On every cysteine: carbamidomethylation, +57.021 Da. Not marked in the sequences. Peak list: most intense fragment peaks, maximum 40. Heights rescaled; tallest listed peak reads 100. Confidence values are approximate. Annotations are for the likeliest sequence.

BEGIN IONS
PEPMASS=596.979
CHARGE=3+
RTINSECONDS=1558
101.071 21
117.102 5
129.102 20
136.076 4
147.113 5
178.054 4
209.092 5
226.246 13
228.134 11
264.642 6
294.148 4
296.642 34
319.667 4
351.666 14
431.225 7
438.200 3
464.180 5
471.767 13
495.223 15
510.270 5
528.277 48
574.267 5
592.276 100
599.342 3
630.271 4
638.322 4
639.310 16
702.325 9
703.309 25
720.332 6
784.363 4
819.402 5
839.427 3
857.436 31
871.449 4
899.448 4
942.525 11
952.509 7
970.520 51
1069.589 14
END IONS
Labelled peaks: immonium Q = 101.071; y1-H2O = 129.102; y1 = 147.113; int. VQ = 228.134; y6-CH4SO²⁺ = 264.642; y2 = 294.148; y6²⁺ = 296.642; y7-H2O²⁺ = 351.666; y5-CH4SO = 431.225; y4 = 438.200; y5 = 495.223; y6-CH4SO = 528.277; y6-H2O = 574.267; y6 = 592.276; b5 = 599.342; y7-H2O = 702.325; y7-NH3 = 703.309; y7 = 720.332; y8 = 819.402; b9-H2O = 839.427; b9 = 857.436; a10 = 942.525; b10-H2O = 952.509; b10 = 970.520; b11 = 1069.589
Potential peptides:
1. VKLEESGGGLVQPGGSM(ox)K (very high)
Mods: oxidation on M17
Formula: C75H129N21O27S
Share of listed intensity explained: 83%
Bonds covered: 9 of 17
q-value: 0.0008
Measured neutral mass: 1787.915 Da
Specificity: one end was not made by the enzyme
Residues whose order the peaks leave open: V1-E5, S6-G9, G15-S16

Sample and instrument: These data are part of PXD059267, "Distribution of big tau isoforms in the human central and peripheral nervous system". The analysed material came from Homo sapiens. Experimental condition: material: spinal cord. Cleaved with trypsin. Measured on Orbitrap Exploris 480 (HCD).